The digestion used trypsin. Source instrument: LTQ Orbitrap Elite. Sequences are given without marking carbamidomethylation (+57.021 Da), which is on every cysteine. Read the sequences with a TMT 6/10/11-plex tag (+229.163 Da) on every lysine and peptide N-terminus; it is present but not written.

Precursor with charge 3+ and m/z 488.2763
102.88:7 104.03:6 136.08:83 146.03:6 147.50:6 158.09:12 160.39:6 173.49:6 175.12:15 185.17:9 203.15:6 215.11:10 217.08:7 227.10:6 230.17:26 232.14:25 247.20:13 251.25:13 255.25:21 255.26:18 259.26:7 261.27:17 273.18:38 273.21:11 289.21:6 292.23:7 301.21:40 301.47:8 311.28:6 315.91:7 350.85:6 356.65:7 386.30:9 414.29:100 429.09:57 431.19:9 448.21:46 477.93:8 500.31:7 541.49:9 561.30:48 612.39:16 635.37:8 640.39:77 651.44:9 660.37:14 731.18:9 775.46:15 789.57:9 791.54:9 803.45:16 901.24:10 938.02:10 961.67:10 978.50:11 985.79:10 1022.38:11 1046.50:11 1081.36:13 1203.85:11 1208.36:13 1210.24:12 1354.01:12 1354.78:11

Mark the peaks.
m/z 175.12: y1 +R
m/z 232.14: y2 +G
m/z 448.21: y4 +SE
m/z 561.30: y5 +I
m/z 660.37: y6 +V
m/z 301.21: b1 +A
m/z 414.29: b2 +L
m/z 640.39: b4 +PE
m/z 803.45: b5 +Y
m/z 158.09: y1-NH3
m/z 215.11: y2-NH3
m/z 431.19: y4-NH3
m/z 273.21: a1
m/z 386.30: a2
m/z 612.39: a4
m/z 775.46: a5
m/z 217.08: int SE
m/z 227.10: int PE
m/z 136.08: imm(Y)
m/z 230.17: cleaved tag

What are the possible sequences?
ALPEYVISEGR
Estimated confidence: 99%

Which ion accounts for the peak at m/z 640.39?
The identity of the m/z 640.39 peak is b4: the first 4 residues (ALPE), charge 1+.

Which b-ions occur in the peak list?
b1, b2, b4 and b5.